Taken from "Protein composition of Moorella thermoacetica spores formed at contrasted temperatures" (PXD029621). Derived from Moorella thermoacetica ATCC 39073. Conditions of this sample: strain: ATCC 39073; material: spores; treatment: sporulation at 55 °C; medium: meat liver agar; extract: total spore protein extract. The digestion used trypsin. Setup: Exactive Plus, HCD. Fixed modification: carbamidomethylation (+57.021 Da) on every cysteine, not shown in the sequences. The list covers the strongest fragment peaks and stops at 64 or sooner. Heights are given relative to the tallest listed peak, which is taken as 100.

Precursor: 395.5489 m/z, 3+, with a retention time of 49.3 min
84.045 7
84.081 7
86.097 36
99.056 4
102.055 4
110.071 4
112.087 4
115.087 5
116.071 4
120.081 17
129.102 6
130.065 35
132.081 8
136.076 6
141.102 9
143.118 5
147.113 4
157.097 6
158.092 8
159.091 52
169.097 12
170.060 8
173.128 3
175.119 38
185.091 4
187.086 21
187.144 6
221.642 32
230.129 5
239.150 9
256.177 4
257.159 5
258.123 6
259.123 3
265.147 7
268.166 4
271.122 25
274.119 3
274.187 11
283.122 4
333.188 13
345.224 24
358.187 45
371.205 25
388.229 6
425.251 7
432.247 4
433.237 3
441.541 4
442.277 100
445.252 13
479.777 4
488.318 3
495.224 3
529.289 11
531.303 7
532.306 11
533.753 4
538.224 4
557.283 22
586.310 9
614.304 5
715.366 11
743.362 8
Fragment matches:
112.087	imm. R-NH3
120.081	b2-NH3++
141.102	internal PA-CO
158.092	y1-NH3
159.091	imm. W
169.097	internal PA
175.119	y1
221.642	y4++
239.150	b2-NH3
256.177	b2
257.159	y2-NH3
268.166	internal PAV
274.187	y2
345.224	y3
371.205	b3
425.251	y4-NH3
442.277	y4
529.289	a4
557.283	b4
715.366	a5
743.362	b5
Call: VRDWWPAVR
Probability correct: 99%
Theoretical neutral mass: 1183.6251 Da; Bond coverage: 7 of 8; Measured neutral mass: 1183.625 Da; Order taken from the database: V1-R2